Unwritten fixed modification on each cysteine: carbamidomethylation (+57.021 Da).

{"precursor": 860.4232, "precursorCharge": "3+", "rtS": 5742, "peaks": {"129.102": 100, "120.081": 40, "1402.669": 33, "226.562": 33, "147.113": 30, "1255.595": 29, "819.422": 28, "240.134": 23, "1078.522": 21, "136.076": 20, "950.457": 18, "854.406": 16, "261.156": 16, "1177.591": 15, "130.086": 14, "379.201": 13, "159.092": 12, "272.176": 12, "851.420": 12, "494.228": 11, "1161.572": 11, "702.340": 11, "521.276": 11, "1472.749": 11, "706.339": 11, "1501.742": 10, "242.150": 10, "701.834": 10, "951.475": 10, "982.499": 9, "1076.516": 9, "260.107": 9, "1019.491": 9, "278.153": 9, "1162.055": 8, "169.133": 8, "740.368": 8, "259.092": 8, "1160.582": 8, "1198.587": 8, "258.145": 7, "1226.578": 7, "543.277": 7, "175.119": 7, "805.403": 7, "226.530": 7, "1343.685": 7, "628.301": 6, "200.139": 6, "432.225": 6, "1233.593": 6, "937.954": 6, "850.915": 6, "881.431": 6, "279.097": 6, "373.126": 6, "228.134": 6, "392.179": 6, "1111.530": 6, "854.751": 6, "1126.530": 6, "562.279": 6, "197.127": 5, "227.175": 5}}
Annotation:
120.08,Imm-F
129.10,y1-H2O
130.09,y1-NH3
136.08,Imm-Y
147.11,y1
200.14,int(QV-CO)
228.13,int(QV)
240.13,b2-H2O
258.15,b2
260.11,int(MQ)
278.15,y2
279.10,int(DY)
379.20,y3
392.18,int(DYL)
432.23,int(QVFG)
494.23,y4
543.28,b5
628.30,y11++
701.83,y12++
702.34,y12++ iso1
706.34,b6
740.37,y6
819.42,b7
854.41,y7
854.75,precursor-NH3+++
950.46,b8
982.50,y8
1076.52,y18++
1078.52,b9
1111.53,y9
1161.57,y20++
1177.59,b10
1198.59,y10
1255.60,y11
1402.67,y12
1501.74,y13
Suggested sequence: KEAVDYLMQVFGSEKNFVDTMK
Confidence in the match: 0.99
Formula: C115H179N27O36S2
Explained intensity: 70%
Bond coverage: 18 of 21
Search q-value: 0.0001
Source protein: CRISPR system Cms protein Csm5 (Ferpe_1550, H9UDM4)
Species: Fervidobacterium pennivorans
Neutral mass: 2578.248 Da
Order not shown by the fragments: K1-E2, A3-V4, F17-V18

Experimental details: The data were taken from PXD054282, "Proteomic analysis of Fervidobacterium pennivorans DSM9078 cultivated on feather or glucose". The sample was taken from Fervidobacterium pennivorans DSM 9078. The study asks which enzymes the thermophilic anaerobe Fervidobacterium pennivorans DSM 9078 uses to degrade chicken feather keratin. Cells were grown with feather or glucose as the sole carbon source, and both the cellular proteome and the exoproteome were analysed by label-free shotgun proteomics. Sample conditions: strain: DSM 9078; genome: CP003260. Digestion of the proteins employed trypsin. Acquisition was done on Orbitrap Exploris 480.